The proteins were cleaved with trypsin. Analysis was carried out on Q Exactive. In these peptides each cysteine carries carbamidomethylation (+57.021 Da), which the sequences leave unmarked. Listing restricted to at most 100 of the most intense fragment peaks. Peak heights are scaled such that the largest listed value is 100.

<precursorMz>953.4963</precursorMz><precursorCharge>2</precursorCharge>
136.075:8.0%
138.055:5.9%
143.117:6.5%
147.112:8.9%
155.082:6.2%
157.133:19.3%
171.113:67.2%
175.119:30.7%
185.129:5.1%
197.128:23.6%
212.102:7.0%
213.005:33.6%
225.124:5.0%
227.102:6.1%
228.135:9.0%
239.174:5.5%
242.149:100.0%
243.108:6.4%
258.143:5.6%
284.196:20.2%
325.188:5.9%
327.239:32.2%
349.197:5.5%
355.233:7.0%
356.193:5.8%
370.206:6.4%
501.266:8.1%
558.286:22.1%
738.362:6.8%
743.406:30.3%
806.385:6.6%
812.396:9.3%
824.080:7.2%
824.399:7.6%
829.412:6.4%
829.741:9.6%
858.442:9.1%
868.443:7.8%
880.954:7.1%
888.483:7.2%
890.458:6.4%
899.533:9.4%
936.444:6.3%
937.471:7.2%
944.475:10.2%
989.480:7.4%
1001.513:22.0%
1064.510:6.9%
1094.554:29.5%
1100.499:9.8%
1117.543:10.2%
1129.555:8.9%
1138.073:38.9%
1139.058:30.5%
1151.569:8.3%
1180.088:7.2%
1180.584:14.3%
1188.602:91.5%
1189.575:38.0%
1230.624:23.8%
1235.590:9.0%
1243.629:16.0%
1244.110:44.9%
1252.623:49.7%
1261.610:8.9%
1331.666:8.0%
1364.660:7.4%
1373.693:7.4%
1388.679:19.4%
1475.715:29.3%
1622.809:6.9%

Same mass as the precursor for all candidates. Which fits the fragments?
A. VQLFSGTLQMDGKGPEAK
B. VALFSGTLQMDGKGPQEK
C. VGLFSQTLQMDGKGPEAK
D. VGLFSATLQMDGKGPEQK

B fits best. Matched b and y ions by option: 4 for A, 16 for B, 2 for C and 9 for D.

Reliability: 90%
Peak annotations:
143.117 → a2
147.112 → y1
171.113 → b2
258.143 → y2-H2O
284.196 → b3
501.266 → y4
558.286 → y5
738.362 → y14 2+
743.406 → y7
858.442 → y8
868.443 → y16 2+
944.475 → prec-H2O 2+
989.480 → y9
1100.499 → y10-NH3
1117.543 → y10
1230.624 → y11
1331.666 → y12
1388.679 → y13
1475.715 → y14
1622.809 → y15